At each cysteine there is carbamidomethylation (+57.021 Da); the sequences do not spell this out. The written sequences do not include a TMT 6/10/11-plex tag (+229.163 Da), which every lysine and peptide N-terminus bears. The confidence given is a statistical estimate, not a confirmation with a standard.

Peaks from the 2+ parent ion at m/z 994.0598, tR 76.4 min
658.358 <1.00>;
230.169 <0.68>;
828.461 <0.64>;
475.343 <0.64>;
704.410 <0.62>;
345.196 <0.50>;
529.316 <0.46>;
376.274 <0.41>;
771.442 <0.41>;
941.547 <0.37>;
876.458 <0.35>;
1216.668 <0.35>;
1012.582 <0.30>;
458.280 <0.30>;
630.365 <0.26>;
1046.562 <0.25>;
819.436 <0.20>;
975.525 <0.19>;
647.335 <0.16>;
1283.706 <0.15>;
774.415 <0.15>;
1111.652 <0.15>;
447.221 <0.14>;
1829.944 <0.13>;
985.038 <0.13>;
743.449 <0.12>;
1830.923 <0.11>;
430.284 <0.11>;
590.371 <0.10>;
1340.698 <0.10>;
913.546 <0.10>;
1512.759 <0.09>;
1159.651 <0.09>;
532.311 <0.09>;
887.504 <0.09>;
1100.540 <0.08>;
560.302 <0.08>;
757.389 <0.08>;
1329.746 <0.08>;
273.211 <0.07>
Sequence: DLAEIGIAVGN[+0.9840]NDVK
Certainty: very high, 99%
Mods: deamidation on N11; Chemical formula: C81[13C]8H149N19[15N]2O29; Error: +0.6 ppm; Bonds covered: 14 of 14; Residues the ladder does not order: none
What each peak is:
| m/z | ion |
|---|---|
| 376.27 | y1+ |
| 475.34 | y2+ |
| 590.37 | y3+ |
| 704.41 | y4+ |
| 819.44 | y5+ |
| 876.46 | y6+ |
| 975.53 | y7+ |
| 1046.56 | y8+ |
| 1159.65 | y9+ |
| 1216.67 | y10+ |
| 1329.75 | y11+ |
| 345.20 | b1+ |
| 458.28 | b2+ |
| 529.32 | b3+ |
| 658.36 | b4+ |
| 771.44 | b5+ |
| 828.46 | b6+ |
| 941.55 | b7+ |
| 1012.58 | b8+ |
| 1111.65 | b9+ |
| 1283.71 | b11+ |
| 1512.76 | b13+ |
| 430.28 | a2+ |
| 630.37 | a4+ |
| 743.45 | a5+ |
| 913.55 | a7+ |
| 230.17 | whole tag |

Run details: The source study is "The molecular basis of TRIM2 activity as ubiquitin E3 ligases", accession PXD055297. Species listed for the study: Homo sapiens and Mus musculus. Recorded for this sample: method: TMT isobaric labelling, high pH reversed-phase fractionation, nanoLC-MS/MS DDA; fraction: fraction 11. Digestion was done with trypsin. Frag. method: HCD.